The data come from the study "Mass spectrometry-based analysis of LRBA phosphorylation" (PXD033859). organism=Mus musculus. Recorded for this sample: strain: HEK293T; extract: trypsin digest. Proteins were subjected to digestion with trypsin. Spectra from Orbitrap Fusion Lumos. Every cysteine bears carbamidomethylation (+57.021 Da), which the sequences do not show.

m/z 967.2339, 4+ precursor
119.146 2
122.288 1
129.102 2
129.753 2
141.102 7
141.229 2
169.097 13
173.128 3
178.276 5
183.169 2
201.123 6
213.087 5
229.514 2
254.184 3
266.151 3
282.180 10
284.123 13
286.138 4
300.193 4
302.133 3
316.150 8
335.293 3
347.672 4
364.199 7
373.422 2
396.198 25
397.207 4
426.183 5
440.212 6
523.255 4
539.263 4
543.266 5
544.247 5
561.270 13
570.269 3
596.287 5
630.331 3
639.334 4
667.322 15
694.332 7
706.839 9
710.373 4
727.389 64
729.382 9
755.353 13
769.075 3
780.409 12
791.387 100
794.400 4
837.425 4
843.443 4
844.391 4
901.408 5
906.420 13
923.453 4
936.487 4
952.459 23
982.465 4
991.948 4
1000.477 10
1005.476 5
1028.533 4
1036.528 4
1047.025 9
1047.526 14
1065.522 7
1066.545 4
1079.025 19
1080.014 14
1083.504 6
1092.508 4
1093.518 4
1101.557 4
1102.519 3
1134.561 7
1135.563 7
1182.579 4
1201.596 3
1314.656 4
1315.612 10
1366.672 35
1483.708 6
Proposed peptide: SLVNM(+15.99)PADGVTVDPALLPPACLGALGDLSVDPPM(+15.99)QFR
ID confidence: very likely, 90%
Elemental formula: C169H273N43O54S3
Calculated mass: 3864.9100 Da
Matched intensity: 66%
Cleavages seen: 15 of 36
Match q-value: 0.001
Taxon: Mus musculus
Measured neutral mass: 3864.906 Da
Peak labels: 141.102 -> int(PA-CO); 169.097 -> int(PA); 173.128 -> a2; 201.123 -> b2; 213.087 -> int(DP); 266.151 -> int(PPA); 282.180 -> b3-H2O; 284.123 -> int(PAD); 286.138 -> int(LGD); 300.193 -> b3; 302.133 -> int(SVD); 316.150 -> int(TVD); 347.672 -> y5(2+); 364.199 -> y6-CH4SO(2+); 396.198 -> y6(2+); 397.207 -> b4-NH3; 426.183 -> int(PPAC); 440.212 -> int(PADGV); 539.263 -> int(PPACL); 543.266 -> b5-H2O; 544.247 -> b5-NH3; 561.270 -> b5; 570.269 -> int(PACLGA); 596.287 -> int(PPACLG); 630.331 -> y5-CH4SO; 694.332 -> y5; 727.389 -> y6-CH4SO; 791.387 -> y6; 844.391 -> b8; 901.408 -> b9; 906.420 -> y7; 982.465 -> b10-H2O; 1000.477 -> b10; 1005.476 -> y8; 1047.025 -> y20-CH4SO(2+); 1047.526 -> y20-CH4SO(2+) iso1; 1079.025 -> y20(2+); 1083.504 -> b11-H2O; 1092.508 -> y9; 1093.518 -> y9 iso1; 1135.563 -> y21(2+); 1182.579 -> b12-H2O; 1315.612 -> b13; 1483.708 -> b15